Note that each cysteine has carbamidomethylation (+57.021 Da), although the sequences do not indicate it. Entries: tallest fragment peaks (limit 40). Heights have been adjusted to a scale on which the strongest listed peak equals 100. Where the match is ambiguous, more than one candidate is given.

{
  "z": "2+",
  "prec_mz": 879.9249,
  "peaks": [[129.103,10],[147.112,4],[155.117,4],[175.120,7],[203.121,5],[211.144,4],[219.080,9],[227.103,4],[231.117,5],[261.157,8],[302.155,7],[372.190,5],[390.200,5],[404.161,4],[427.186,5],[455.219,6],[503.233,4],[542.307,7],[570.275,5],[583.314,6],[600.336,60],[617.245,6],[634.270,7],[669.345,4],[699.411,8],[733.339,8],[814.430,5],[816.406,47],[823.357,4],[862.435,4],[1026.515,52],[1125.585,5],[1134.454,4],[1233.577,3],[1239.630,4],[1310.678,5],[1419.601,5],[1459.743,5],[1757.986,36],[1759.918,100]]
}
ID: VMAM[+15.9949]ANVPDDVPIENK
Confidence in the match: 99%
Molecular formula: C74H123N19O26S2; Calculated mass: 1757.8328 Da; Mass error: +1.4 ppm; Matched intensity: 49%; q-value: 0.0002; Observed mass: 1757.835 Da; Stretches of unproven order: V1-M2, M4-A5, P8-D9, P12-I13
Annotated peaks:
y1: 147.11
y2: 261.16
y3: 390.20
y5: 600.34
y6: 699.41
y7: 814.43
y9: 1026.52
y10: 1125.59
y11: 1239.63
b2: 231.12
b3: 302.16
b6: 634.27
b7: 733.34
y1-H2O: 129.10
y3-H2O: 372.19
y5-NH3: 583.31
b6-CH4SO: 570.28
b6-NH3: 617.25
b7-CH4SO: 669.35
a2: 203.12
internal PI: 211.14
internal AM[+15.9949]: 219.08
internal AM[+15.9949]AN: 404.16
internal VPDD: 427.19

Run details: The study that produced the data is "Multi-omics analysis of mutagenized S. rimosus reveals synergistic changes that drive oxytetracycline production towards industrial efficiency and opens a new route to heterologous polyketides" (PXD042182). Source species: Streptomyces rimosus subsp. rimosus. Conditions of this sample: material: cells. Digest: trypsin. Tandem mass spectra were obtained on Q Exactive HF. Multiply charged fragments may be listed at their singly charged m/z, since the data were charge-deconvoluted.